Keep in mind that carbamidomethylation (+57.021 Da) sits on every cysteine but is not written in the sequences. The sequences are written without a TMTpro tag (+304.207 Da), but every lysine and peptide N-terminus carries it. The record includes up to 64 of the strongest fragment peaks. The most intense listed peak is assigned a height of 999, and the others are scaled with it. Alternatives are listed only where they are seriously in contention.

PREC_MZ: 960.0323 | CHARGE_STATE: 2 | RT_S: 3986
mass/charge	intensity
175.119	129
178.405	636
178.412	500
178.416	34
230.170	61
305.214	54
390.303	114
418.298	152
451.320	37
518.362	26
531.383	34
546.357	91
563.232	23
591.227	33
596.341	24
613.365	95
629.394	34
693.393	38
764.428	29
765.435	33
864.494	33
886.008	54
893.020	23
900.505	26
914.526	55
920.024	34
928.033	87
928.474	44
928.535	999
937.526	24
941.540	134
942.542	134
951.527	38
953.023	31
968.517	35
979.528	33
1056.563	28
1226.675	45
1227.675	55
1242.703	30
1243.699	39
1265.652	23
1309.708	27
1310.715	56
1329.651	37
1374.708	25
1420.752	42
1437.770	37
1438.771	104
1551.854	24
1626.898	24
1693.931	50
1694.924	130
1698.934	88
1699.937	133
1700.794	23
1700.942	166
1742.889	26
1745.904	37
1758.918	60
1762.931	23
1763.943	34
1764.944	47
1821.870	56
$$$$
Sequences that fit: {"IQM[Oxidation]GIDQTVPLLDR": "99%"}
Monoisotopic mass: 1918.0518 Da
Explained intensity: 27%
Protein match: BLOC-1-related complex subunit 5 (BORCS5, Q969J3)
Organism: Homo sapiens
Precursor neutral mass: 1918.050 Da
Order not shown by the fragments: G4-I5, Q7-V9, P10-D13
Matched peaks: b1 at 418.298 | y8 iso1 at 942.542 | y8 at 941.540 | y1 at 175.119 | a1 at 390.303 | y5 at 613.365 | b2 at 546.357 | precursor-CH4SO(2+) at 928.033 | b6-CH4SO at 914.526 | y11 iso1 at 1227.675 | cleaved tag at 305.214 | y11 at 1226.675 | b9-CH4SO iso1 at 1243.699 | precursor-NH3(2+) at 951.527 | b3 at 693.393 | y13-CH4SO at 1437.770 | b3-CH4SO at 629.394 | b9-CH4SO at 1242.703 | y9 at 1056.563 | y12-CH4SO at 1309.708 | a2 at 518.362 | y5-NH3 at 596.341

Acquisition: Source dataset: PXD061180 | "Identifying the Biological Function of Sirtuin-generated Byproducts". The material is from Homo sapiens. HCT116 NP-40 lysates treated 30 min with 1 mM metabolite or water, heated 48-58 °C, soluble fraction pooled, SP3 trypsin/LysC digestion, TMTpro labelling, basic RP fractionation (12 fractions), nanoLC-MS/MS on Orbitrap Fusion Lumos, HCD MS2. The sample: strain: HCT116; material: cell lysate; extract: soluble fraction after 48-58 °C heat gradient; multiplexed treatments: water control, O-acetyl-ADP-ribose, ADP-ribose, nicotinamide, NAD, AMP (1 mM each). Digested with trypsin. Setup: Orbitrap Fusion Lumos, HCD.